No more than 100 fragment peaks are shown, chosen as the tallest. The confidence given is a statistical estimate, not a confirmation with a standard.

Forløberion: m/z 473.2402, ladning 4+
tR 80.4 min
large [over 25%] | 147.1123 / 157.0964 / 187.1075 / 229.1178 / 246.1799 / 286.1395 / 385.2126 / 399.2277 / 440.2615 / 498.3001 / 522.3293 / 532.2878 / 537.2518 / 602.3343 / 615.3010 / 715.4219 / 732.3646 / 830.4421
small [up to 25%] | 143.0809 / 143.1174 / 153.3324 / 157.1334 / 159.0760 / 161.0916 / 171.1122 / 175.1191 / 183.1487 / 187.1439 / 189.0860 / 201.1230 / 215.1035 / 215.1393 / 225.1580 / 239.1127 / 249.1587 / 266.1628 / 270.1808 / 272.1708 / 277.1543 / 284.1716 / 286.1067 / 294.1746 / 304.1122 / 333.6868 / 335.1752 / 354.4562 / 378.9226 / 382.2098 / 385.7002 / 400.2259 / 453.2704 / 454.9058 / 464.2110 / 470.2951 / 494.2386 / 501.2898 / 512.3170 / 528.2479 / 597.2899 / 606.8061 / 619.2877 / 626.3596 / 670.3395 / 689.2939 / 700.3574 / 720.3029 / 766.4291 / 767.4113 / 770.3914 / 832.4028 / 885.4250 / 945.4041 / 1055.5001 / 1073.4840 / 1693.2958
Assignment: IGVEVYGVSTDTHFTHK, 50% or LGVEVYGVSTDTHFTHK, 50%
I/L variants: identical fragment masses.
Interpreted peaks (top candidate): 147.1123 = y1; 284.1716 = y2; 385.2126 = y3; 532.2878 = y4; 335.1752 = y5^2; 770.3914 = y6; 385.7002 = y6^2; 885.4250 = y7; 1073.4840 = y9; 537.2518 = y9^2; 615.3010 = y11^2; 171.1122 = b2; 270.1808 = b3; 399.2277 = b4; 498.3001 = b5; 266.1628 = y2-18; 1055.5001 = y9-18; 528.2479 = y9-18^2; 700.3574 = b7-18; 143.1174 = a2; 470.2951 = a5; 286.1395 = GVE internal; 304.1122 = STD internal

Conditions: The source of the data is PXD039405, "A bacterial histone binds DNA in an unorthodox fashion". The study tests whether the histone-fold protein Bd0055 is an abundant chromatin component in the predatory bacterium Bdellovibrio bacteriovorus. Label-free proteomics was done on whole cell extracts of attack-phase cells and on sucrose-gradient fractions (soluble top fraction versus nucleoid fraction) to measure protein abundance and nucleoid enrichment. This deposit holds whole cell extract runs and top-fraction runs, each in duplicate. The sample: organism: Bdellovibrio bacteriovorus; material: cells; extract: whole cell extract; method: Q Exactive, HCD, 120 min gradient. Cleaved with trypsin. Peptides were fragmented with HCD.